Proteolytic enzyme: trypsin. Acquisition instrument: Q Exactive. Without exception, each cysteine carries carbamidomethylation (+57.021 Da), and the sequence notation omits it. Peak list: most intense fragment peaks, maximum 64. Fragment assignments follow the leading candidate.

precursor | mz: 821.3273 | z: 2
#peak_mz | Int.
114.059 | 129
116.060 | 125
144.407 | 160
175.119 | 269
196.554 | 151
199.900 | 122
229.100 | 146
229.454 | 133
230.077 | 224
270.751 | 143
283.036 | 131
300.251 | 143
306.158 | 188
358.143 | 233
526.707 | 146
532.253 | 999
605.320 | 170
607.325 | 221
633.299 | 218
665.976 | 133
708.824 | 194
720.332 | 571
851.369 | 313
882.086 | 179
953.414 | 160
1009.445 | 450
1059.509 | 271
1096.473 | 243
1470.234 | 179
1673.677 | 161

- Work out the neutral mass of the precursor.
  First m/z − 1.00728, then × 2: 1640.640 Da.

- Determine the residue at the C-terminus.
  It is arginine (R).

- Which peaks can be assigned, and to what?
  y1 +R: 175.12
y2 +M: 306.16
y4 +PE: 532.25
y5 +T: 633.30
y6 +S: 720.33
y7 +M: 851.37
y9 +GT: 1009.45
y10 +S: 1096.47
b2 +ND: 230.08
int. PEM: 358.14

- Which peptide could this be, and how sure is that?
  {"NDSDNSGTMSTPEMR": "99%"}

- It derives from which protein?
  calpain-2 (LOC115583005, A0A671UTC0), residues 612 to 626 (not unique: other genes encoding it, 2).

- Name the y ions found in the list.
  y1, y2, y4, y5, y6, y7, y9 and y10.

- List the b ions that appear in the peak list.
  b2.

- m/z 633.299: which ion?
  Peak at m/z 633.299, assigned y5: the last 5 residues (TPEMR), charge 1+.